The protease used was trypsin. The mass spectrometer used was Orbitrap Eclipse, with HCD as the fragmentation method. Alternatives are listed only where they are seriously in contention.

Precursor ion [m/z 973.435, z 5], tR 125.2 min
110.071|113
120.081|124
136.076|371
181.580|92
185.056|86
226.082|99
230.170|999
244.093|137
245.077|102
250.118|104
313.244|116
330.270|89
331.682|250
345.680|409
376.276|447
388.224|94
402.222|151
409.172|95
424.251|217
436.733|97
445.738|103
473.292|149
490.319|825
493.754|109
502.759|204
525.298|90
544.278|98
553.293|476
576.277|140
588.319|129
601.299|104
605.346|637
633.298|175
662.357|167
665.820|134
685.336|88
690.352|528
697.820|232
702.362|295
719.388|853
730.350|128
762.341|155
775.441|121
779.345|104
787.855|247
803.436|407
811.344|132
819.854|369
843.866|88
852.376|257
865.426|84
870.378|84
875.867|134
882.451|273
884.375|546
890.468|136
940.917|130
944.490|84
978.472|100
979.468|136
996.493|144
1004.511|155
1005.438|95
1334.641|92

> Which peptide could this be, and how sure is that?
[TMT6plex]-GHEHLSNM[Oxidation]NEEDEIENEIK[TMT6plex]DDNFELS[Phospho]DENYNDNK[TMT6plex]
Posterior probability: 99%

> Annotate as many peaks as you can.
m/z 110.071: imm(H)
m/z 120.081: imm(F)
m/z 136.076: imm(Y)
m/z 226.082: int(NE-H2O)
m/z 230.170: tag ion
m/z 244.093: int(NE)
m/z 245.077: int(ED)
m/z 345.680: b4^2+
m/z 376.276: y1
m/z 402.222: b5^2+
m/z 424.251: b2
m/z 436.733: b6-H2O^2+
m/z 445.738: b6^2+
m/z 473.292: y2-NH3
m/z 490.319: y2
m/z 493.754: b7-H2O^2+
m/z 502.759: b7^2+
m/z 525.298: a3
m/z 553.293: b3
m/z 576.277: b8^2+
m/z 588.319: y3-NH3
m/z 605.346: y3
m/z 633.298: b9^2+
m/z 662.357: a4
m/z 690.352: b4
m/z 697.820: b10^2+
m/z 702.362: y4-NH3
m/z 719.388: y4
m/z 762.341: b11^2+
m/z 775.441: a5
m/z 803.436: b5
m/z 811.344: b12-NH3^2+
m/z 819.854: b12^2+
m/z 865.426: y5-NH3
m/z 875.867: b13-NH3^2+
m/z 882.451: y5
m/z 884.375: b13^2+
m/z 890.468: b6
m/z 940.917: b14^2+
m/z 979.468: y6-NH3
m/z 996.493: y6
m/z 1004.511: b7
m/z 1005.438: b15^2+

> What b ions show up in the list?
b2, b3, b4, b5, b6, b7, b8, b9, b10, b11, b12, b13, b14 and b15.

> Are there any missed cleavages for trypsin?
1, C-terminal to K19.